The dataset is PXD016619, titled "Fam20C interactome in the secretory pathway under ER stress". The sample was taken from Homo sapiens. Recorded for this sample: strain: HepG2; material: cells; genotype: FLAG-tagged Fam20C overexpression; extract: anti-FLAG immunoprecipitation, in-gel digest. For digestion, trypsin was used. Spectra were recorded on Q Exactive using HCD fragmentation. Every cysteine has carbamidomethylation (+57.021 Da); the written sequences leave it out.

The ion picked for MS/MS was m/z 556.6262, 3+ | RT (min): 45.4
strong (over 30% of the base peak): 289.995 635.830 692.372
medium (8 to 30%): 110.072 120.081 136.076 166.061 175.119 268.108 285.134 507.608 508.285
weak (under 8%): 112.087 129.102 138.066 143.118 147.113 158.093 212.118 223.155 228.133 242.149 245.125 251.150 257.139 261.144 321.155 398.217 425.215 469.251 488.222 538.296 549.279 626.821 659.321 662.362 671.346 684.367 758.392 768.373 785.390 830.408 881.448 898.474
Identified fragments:
175.119  y1
425.215  y3
538.296  y4
830.408  y6
635.830  y10^2
692.372  y11^2
285.134  b2
398.217  b3
158.093  y1-NH3
245.125  y2-NH3
626.821  y10-H2O^2
257.139  a2
223.155  internal HI-CO
228.133  internal IN
251.150  internal HI
110.072  immonium H
112.087  immonium R-NH3
120.081  immonium F
136.076  immonium Y
Likeliest peptide: FHIGINRYELYSR
Conf.: 0.99
Elemental formula: C77H114N22O20
Monoisotopic mass: 1666.8580 Da
Precursor mass error: -0.7 ppm
Share of listed intensity explained: 49%
Cleavages seen: 6 of 12
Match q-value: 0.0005
Organism: Homo sapiens
Observed mass: 1666.857 Da
Order not fixed by the main ion series: F1-H2, G4-R7, Y8-E9, Y11-S12